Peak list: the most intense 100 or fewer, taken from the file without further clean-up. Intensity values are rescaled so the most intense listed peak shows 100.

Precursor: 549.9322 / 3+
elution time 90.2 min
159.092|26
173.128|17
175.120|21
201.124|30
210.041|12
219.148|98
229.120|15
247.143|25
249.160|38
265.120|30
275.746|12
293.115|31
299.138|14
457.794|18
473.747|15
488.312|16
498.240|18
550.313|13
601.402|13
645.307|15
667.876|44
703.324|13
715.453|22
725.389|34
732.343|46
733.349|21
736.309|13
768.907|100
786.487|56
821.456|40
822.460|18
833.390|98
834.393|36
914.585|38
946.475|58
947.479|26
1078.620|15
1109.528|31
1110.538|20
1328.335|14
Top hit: FVEYYLTSFHEGR [99%]
Mods: none
Chemical formula: C78H106N18O22
Theoretical neutral mass: 1646.7729 Da
Share of listed intensity explained: 43%
Protein match: Oxysterol-binding protein-related protein 11 (Osbpl11, Q8CI95)
Residues whose order the peaks leave open: F1-V2, E3-Y4, H10-G12
Peak assignments:
175.120  y1
219.148  a2
247.143  b2
473.747  y8++
498.240  y4
645.307  y5
732.343  y6
733.349  y6 iso1
833.390  y7
834.393  y7 iso1
946.475  y8
947.479  y8 iso1
1109.528  y9
1110.538  y9 iso1

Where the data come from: Species of origin: Mus musculus. The digest was prepared with trypsin. Note that the data were acquired on Orbitrap Exploris 480 with HCD fragmentation.